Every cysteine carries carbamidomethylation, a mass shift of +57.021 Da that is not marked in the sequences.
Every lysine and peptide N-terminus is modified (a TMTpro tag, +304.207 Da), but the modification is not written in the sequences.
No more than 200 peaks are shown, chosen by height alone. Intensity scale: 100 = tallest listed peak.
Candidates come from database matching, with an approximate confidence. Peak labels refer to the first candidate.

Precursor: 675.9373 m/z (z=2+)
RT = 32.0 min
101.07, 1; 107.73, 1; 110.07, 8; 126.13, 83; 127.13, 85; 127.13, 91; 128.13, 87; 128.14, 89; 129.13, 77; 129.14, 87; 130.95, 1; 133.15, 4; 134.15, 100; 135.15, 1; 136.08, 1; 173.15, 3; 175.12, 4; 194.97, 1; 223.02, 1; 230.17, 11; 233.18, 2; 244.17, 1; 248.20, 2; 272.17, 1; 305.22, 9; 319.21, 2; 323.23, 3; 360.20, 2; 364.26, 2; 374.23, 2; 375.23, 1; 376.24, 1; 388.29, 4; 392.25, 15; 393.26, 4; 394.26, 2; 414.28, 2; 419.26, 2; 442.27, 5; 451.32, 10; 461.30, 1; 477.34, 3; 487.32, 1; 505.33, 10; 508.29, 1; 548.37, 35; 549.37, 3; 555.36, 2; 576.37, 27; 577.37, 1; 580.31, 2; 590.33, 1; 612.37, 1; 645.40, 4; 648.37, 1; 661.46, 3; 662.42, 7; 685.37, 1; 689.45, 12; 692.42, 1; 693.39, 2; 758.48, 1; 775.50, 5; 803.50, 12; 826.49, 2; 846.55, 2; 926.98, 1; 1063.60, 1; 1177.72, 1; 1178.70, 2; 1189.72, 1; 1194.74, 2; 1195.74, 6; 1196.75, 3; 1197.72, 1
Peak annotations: 451.32 (y1+), 548.37 (y2+), 662.42 (y3+), 775.50 (y4+), 846.55 (y5+), 392.25 (b1+), 505.33 (b2+), 576.37 (b3+), 689.45 (b4+), 803.50 (b5+), 645.40 (y3-NH3+), 758.48 (y4-NH3+), 487.32 (b2-H2O+), 364.26 (a1+), 477.34 (a2+), 661.46 (a4+), 305.22 (cleaved tag), 126.13 (reporter), 127.13 (reporter), 127.13 (reporter), 128.13 (reporter), 128.14 (reporter), 129.13 (reporter), 129.14 (reporter), 133.15 (reporter), 134.15 (reporter), 135.15 (reporter), 393.26 (b1+ iso1), 394.26 (b1+ iso2), 577.37 (b3+ iso1)
Peptide call: SLAINPK
Posterior probability: 0.99
Precursor error: +5.4 ppm | Matched intensity: 90% | From protein: Talin-2 (Tln2, Q71LX4) | Location: 1622-1628 | Observed mass: 1349.860 Da | Order not shown by the fragments: none

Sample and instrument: The sample derives from Mus musculus. Sample conditions: material: medial prefrontal cortex. Peptides were produced with trypsin as the protease. Instrument = Orbitrap Fusion Lumos.